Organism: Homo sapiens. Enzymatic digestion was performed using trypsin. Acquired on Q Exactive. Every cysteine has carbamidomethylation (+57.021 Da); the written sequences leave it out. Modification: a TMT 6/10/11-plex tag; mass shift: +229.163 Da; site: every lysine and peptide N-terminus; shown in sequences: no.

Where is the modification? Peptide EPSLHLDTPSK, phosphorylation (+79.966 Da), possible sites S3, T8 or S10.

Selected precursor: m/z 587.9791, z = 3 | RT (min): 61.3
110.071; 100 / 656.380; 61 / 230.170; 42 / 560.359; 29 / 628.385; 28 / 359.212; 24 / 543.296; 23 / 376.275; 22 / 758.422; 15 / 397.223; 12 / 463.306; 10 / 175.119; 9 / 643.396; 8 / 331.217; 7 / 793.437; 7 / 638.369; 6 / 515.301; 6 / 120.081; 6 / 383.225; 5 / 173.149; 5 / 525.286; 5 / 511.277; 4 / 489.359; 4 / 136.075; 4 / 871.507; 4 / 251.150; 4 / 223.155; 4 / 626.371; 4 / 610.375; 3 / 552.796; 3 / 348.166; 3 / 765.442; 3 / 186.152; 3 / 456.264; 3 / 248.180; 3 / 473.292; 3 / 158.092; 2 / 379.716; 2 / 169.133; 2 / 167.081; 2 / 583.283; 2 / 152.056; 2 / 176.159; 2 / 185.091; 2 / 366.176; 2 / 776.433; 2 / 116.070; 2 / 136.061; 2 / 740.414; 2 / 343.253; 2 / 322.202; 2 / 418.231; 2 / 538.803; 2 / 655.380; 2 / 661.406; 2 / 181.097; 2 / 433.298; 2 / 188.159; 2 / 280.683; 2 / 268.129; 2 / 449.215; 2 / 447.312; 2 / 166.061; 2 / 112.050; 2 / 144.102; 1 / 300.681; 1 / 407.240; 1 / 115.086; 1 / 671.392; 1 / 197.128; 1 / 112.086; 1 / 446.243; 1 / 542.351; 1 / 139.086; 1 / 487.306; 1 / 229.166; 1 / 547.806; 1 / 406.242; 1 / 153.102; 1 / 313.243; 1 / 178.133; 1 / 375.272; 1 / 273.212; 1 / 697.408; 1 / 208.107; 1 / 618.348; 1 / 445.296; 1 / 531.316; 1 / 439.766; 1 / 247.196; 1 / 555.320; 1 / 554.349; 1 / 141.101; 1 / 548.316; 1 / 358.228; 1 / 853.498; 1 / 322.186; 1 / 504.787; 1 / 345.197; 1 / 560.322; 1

The modification resides on T8; written in full, EPSLHLDT[Phospho]PSK. Judged by y3²⁺ at 280.683, y2 at 463.306 and y3 at 560.359, the fit is to T8 and not to S10. The ions b5²⁺ at 397.223, b3 at 543.296 and b4 at 656.380 fit T8 and not S3.

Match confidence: firm
Identified fragments:
mz,ion
110.071,imm(H)
167.081,int(PS-H2O)
185.091,int(PS)
223.155,y2-H2O²⁺
230.170,tag ion
251.150,int(LH)
280.683,y3²⁺
322.202,y4-H3PO4²⁺
331.217,a1
359.212,b1
366.176,int(HLD)
376.275,y1
379.716,y5-H3PO4²⁺
397.223,b5²⁺
445.296,y2-H2O
456.264,b2
463.306,y2
504.787,y7-H3PO4²⁺
511.277,b7²⁺
515.301,a3
525.286,b3-H2O
542.351,y3-H2O
543.296,b3
548.316,int(PSLHL)
552.796,b8-H3PO4²⁺
555.320,parent-H3PO4³⁺
560.359,y3
628.385,a4
638.369,b4-H2O
643.396,y4-H3PO4
656.380,b4
758.422,y5-H3PO4
765.442,a5
793.437,b5
871.507,y6-H3PO4